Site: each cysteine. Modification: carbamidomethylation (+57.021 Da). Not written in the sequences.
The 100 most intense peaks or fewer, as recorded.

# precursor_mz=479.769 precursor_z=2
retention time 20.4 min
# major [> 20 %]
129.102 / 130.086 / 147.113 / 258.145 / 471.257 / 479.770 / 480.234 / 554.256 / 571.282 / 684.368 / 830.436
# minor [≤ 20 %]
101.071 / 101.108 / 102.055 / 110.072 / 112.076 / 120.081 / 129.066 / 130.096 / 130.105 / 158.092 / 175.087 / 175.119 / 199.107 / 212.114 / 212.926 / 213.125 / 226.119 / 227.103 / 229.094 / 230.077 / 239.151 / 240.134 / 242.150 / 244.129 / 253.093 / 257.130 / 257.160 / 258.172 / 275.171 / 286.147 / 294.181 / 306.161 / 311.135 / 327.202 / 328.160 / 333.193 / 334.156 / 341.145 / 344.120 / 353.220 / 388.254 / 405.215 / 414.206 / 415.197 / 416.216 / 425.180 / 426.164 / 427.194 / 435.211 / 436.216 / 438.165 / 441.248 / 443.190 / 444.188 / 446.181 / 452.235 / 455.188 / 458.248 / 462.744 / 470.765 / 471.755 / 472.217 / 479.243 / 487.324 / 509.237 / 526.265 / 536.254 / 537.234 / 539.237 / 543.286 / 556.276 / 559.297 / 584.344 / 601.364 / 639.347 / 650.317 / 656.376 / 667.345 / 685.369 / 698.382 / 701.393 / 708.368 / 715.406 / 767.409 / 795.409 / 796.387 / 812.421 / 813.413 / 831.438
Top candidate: KDNNVLQK
Chance of being right: 99%
Mods: none
Formula: C40H71N13O14
Intensity explained: 73%
Bond coverage: 7 of 7
Observed mass: 957.523 Da
Stretches of unproven order: none
Fragment ions: immonium Q 101.071, a1 101.108, y1-H2O 129.102, y1-NH3 130.086, y1-H2O M+1 130.105, y1 147.113, b2-H2O 226.119, b2-NH3 227.103, int NN 229.094, int DN 230.077, int LQ 242.150, b2 244.129, y2-H2O 257.160, y2-NH3 258.145, y2 275.171, b5^2 286.147, int NVL 327.202, int NNV 328.160, b3-NH3 341.145, int DNN 344.120, y3 388.254, int NNVL 441.248, int DNNV 443.190, b4-NH3 455.188, prec-H2O^2 470.765, prec-NH3^2 471.257, prec-NH3^2 M+1 471.755, b4 472.217, prec^2 479.770, y4 487.324, a5 543.286, b5-NH3 554.256, b5 571.282, y5-NH3 584.344, y5 601.364, a6 656.376, b6-NH3 667.345, b6 684.368, b6 M+1 685.369, y6-NH3 698.382, y6 715.406, b7 812.421, y7-NH3 813.413, y7 830.436, y7 M+1 831.438

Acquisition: Organism of origin: Mus musculus. Membrane preparations extracted with 100 mM Na2CO3 pH 11, pellets solubilized in ComplexioLyte91, short SDS-PAGE, in-gel tryptic digestion; nanoLC C18 reversed-phase, LTQ Orbitrap XL (also Q Exactive HF-X), label-free quantification. Conditions of this sample: genotype: wild type; material: heart; extract: integral membrane fraction (carbonate-extracted); time: adult. The digestion used trypsin.